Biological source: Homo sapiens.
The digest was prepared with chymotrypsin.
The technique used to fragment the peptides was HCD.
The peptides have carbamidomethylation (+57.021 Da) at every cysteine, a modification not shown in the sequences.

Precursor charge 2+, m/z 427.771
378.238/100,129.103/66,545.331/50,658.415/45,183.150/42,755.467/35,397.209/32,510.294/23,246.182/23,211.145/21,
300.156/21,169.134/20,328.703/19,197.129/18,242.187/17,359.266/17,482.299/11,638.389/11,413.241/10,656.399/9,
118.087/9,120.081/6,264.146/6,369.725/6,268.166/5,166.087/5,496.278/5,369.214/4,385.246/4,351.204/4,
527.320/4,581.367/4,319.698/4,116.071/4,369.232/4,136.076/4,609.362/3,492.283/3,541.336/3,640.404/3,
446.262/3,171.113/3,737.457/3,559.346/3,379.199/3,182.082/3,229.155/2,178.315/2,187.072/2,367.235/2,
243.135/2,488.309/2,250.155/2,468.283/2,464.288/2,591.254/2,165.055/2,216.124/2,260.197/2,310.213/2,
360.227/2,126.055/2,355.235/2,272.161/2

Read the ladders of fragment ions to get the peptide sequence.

The precursor's neutral mass is 853.527 Da, given m/z 427.771 and charge 2+.

y-ion ladder, read starting at the C-terminus, from H2O plus a proton (19.018):
y1 118.087: +99.069 = V
y2 246.182: +128.095 = K
y3 359.266: +113.084 = L/I
y4 488.309: +129.043 = E
y5 545.331: +57.022 = G
y6 658.415: +113.084 = L/I
y7 755.467: +97.052 = P
Remainder from the last y ion to MH+: 99.07 = V

The b-ion series, read from the N-terminus, with a start of 1.007 (one proton):
b2 197.129: +196.122 = a gap (could be P + V, in either order)
b3 310.213: +113.084 = L/I
b4 367.235: +57.022 = G
b5 496.278: +129.043 = E
b6 609.362: +113.084 = L/I
b7 737.457: +128.095 = K
What remains between the final b ion and the whole peptide (MH+, less water)? 99.07 = V

The peptide comes out as VPLGELKV, calculated mass 853.527 Da. Note that the steps do not separate L from I.

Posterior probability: 99%
Fragment assignments: 378.238 is y7 2+, 545.331 is y5, 658.415 is y6, 183.150 is int PL-CO, 755.467 is y7, 397.209 is int PLGE, 510.294 is int PLGEL, 246.182 is y2, 211.145 is int PL, 300.156 is int LGE, 169.134 is a2, 197.129 is b2, 242.187 is int LK, 359.266 is y3, 638.389 is int PLGELK, 413.241 is int LGEL, 118.087 is y1, 369.725 is y7-NH3 2+, 268.166 is int PLG, 496.278 is b5, 527.320 is y5-H2O, 581.367 is a6, 369.232 is b7 2+, 609.362 is b6, 640.404 is y6-H2O, 171.113 is int LG, 737.457 is b7, 229.155 is y2-NH3, 187.072 is int GE, 367.235 is b4, 243.135 is int EL, 488.309 is y4, 468.283 is a5, 310.213 is b3, 360.227 is b7-H2O 2+